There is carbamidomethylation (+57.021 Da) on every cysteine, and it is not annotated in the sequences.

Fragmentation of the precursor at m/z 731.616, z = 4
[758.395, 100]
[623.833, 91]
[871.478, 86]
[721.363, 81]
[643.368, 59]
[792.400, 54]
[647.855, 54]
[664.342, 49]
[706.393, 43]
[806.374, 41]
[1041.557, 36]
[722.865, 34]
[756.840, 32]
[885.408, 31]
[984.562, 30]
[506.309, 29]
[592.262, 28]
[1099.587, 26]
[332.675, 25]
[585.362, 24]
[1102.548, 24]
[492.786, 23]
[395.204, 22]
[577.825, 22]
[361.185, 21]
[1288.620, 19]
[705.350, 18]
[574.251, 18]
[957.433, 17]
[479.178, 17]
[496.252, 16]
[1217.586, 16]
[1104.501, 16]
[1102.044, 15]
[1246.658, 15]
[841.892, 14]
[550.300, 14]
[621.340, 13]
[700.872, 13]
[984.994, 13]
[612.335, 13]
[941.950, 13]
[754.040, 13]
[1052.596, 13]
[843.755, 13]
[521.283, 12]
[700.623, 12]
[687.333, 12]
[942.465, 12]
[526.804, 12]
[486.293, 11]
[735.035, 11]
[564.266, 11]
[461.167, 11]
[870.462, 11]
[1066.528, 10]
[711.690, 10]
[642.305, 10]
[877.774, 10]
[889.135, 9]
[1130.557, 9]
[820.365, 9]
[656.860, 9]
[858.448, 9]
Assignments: 332.68 is y6++, 361.19 is y7++, 395.20 is y3, 486.29 is b5, 496.25 is y4, 585.36 is b6, 642.31 is y12++, 664.34 is y6, 721.36 is y7, 756.84 is y14++, 792.40 is y8, 806.37 is y15++, 841.89 is y16++, 885.41 is y17++, 941.95 is y18++, 1041.56 is b11
Best match: TSAIIVGDGQVLSAVNDVNDYAGPATGYR [fairly high, 90%]
PTMs: none | Intensity explained: 31% | Bonds covered: 13 of 28 | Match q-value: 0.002 | Precursor neutral mass: 2922.435 Da | Cleavage: one end was not made by the enzyme | Order taken from the database: T1-I5, G7-V11, N16-D17, V18-Y21, P24-A25, G27-R29

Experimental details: The origin of the sample is Salmonella enterica subsp. enterica serovar Typhimurium str. LT2. Recorded for this sample: strain: LT2; treatment: DSSO cross-linker. The proteins had been digested by trypsin. Precursors were fragmented using CID; instrument: Orbitrap Fusion Lumos.